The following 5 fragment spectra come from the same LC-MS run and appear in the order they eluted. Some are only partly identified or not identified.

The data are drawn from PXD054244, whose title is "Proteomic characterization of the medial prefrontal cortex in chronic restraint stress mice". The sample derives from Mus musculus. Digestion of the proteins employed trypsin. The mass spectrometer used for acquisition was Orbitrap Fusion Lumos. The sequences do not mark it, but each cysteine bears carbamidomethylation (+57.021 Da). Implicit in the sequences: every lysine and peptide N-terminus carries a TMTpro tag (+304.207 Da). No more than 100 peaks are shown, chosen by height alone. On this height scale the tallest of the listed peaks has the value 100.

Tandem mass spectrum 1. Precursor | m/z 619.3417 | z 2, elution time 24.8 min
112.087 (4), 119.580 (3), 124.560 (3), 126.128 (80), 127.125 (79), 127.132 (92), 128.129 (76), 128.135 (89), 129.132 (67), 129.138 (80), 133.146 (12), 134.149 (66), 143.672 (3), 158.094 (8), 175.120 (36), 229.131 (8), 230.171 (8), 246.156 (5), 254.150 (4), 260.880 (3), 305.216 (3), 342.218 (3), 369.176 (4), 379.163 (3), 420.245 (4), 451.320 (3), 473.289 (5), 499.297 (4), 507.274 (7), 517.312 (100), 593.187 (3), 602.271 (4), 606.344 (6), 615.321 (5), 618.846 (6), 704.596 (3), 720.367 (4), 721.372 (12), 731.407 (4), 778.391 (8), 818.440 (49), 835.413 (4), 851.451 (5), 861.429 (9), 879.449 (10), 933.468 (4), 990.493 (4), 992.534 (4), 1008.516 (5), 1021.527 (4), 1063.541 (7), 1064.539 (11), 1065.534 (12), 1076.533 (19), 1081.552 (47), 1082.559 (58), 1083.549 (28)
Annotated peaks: R-NH3 immonium (112.087) | reporter (126.128) | reporter (127.125) | reporter (127.132) | reporter (128.129) | reporter (128.135) | reporter (129.132) | reporter (129.138) | reporter (133.146) | reporter (134.149) | y1-NH3 (158.094) | y1 (175.120) | y2-NH3 (229.131) | y2 (246.156) | whole tag (305.216) | b1 (420.245) | b2 (507.274) | y7 (731.407) | y8 (818.440) | b7 (992.534)
Sequences that fit:
1. DSTSLSPAR [0.30]

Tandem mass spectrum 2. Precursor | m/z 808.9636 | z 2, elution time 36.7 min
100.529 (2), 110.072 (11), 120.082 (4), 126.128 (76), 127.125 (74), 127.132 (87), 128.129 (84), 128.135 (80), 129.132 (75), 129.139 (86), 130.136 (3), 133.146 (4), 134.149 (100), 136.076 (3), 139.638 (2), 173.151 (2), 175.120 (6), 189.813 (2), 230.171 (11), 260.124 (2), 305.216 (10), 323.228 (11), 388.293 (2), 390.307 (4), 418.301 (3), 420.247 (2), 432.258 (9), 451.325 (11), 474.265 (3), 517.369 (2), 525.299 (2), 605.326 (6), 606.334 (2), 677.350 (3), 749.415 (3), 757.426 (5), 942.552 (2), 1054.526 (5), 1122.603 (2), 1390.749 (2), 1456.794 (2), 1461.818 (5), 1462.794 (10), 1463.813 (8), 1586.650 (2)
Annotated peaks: no ion series assigned
Sequences that fit: not identified

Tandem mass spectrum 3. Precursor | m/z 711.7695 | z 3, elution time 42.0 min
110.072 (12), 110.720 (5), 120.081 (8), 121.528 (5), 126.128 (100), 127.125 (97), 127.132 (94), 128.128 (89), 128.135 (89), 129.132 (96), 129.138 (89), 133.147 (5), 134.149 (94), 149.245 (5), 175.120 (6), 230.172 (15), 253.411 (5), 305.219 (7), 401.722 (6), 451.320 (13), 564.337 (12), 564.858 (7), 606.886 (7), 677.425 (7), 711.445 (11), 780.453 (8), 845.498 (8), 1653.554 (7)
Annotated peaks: no ion series assigned
Sequences that fit: unknown

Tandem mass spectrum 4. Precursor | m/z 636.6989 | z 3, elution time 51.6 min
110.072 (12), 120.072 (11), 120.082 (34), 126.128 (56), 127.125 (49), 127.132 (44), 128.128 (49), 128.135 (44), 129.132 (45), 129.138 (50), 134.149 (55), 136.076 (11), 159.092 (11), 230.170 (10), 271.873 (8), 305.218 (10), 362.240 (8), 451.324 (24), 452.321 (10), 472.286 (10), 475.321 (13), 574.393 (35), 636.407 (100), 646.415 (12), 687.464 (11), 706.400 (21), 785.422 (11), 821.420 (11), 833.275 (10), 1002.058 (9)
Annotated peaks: no ion series assigned
Sequences that fit: unassigned

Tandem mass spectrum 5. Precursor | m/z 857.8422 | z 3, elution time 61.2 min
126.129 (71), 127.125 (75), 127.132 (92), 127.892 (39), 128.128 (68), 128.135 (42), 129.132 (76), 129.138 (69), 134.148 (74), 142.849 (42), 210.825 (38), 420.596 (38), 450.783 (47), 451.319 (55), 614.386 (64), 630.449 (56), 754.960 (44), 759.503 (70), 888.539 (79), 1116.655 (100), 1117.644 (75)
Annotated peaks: reporter (126.129) | reporter (127.125) | reporter (127.132) | reporter (128.128) | reporter (128.135) | reporter (129.132) | reporter (129.138) | reporter (134.148) | y1 (451.319) | y2 (614.386) | b3 (630.449) | b4 (759.503) | b5 (888.539) | b7 (1116.655)
Sequences that fit:
1. VLLEELDLTTLAVGWYK [0.90]
Formula: C109[13C]14H197N21[15N]4O33; Theoretical neutral mass: 2570.4857 Da; Explained intensity: 76%; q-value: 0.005; Protein: Regulating synaptic membrane exocytosis protein 4 (Rims4, P60191); Order not shown by the fragments: V1-L3, L6-D7, L8-W15